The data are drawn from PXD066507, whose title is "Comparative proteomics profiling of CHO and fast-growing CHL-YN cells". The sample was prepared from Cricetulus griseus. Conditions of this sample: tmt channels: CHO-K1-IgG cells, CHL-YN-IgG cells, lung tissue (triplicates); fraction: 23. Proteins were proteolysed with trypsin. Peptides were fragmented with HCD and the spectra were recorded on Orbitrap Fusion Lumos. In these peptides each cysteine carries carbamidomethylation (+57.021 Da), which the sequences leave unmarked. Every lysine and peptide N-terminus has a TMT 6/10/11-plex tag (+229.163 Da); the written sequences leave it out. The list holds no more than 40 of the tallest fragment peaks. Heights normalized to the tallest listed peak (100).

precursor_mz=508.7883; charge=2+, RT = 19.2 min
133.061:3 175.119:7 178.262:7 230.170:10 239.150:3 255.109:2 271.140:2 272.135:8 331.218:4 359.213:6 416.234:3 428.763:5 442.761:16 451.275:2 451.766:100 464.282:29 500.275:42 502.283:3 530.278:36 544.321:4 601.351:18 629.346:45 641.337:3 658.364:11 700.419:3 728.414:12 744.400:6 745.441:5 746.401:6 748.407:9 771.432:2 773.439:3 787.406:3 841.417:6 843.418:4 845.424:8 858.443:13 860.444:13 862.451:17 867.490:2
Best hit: EGNVVRN (confidence 99%)
Modifications: only the fixed ones | Elemental formula: C39[13C]4H74N13[15N]O14 | Calculated monoisotopic mass: 1015.5613 Da | Share of listed intensity explained: 47% | Cleavages seen: 6 of 6 | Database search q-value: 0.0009 | Observed mass: 1015.562 Da
Explained peaks:
| m/z | ion |
|---|---|
| 133.061 | y1 |
| 230.170 | whole tag |
| 271.140 | internal-GNV |
| 272.135 | y2-NH3 |
| 331.218 | a1 |
| 359.213 | b1 |
| 416.234 | b2 |
| 442.761 | b6^2 |
| 500.275 | precursor-NH3^2 |
| 502.283 | a3 |
| 530.278 | b3 |
| 601.351 | a4 |
| 629.346 | b4 |
| 641.337 | y6-NH3 |
| 658.364 | y6 |
| 700.419 | a5 |
| 728.414 | b5 |
| 867.490 | b6-NH3 |